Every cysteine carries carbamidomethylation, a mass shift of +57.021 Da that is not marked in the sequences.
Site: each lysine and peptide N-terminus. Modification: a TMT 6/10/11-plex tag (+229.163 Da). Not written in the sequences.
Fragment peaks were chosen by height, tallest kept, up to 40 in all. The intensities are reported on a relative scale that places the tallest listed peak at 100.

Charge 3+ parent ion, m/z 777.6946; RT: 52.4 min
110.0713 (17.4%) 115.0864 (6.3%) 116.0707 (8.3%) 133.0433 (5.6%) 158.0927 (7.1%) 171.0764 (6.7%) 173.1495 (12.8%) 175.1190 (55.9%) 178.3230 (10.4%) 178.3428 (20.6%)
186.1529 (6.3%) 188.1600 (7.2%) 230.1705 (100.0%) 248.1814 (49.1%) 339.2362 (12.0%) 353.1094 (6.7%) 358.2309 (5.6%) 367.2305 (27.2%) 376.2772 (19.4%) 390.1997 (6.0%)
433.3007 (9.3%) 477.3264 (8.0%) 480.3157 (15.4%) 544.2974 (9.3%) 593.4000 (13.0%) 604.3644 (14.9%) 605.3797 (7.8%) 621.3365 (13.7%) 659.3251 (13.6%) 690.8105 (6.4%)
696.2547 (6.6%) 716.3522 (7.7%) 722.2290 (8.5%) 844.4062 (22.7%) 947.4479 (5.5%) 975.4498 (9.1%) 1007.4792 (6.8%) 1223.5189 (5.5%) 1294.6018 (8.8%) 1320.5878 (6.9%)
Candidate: QGEN(+0.98)GQMMSCTCLGNGK
Estimated confidence: secure
Molecular formula: C86[13C]8H157N25[15N]2O33S4 | Calculated monoisotopic mass: 2330.0529 Da | Precursor mass error: +3.9 ppm | Matched intensity: 38% | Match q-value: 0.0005 | Protein: Fibronectin (FN1, P02751) | Protein positions: 2358-2374 | Species: Homo sapiens | Neutral mass: 2330.062 Da
Peaks accounted for: 376.2772 = y1 +K, 433.3007 = y2 +G, 604.3644 = y4 +GN, 358.2309 = b1 +Q, 544.2974 = b3 +GE, 659.3251 = b4 +N(+0.98), 716.3522 = b5 +G, 844.4062 = b6 +Q, 975.4498 = b7 +M, 947.4479 = a7, 133.0433 = C(cam) immonium, 230.1705 = intact tag

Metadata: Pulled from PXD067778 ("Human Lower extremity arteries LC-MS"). Sample species: Homo sapiens. The study screens proteins in lower extremity arteries from patients with type 2 diabetes and from non-diabetic controls to find therapeutic targets for diabetic vascular complications. Three diabetic and three control artery samples, obtained at amputation, were labelled with a 6-plex TMT and measured together in repeated injections. Sample details: material: lower extremity artery. Protease used: trypsin. The instrument was TripleTOF 5600, and the fragmentation method was HCD.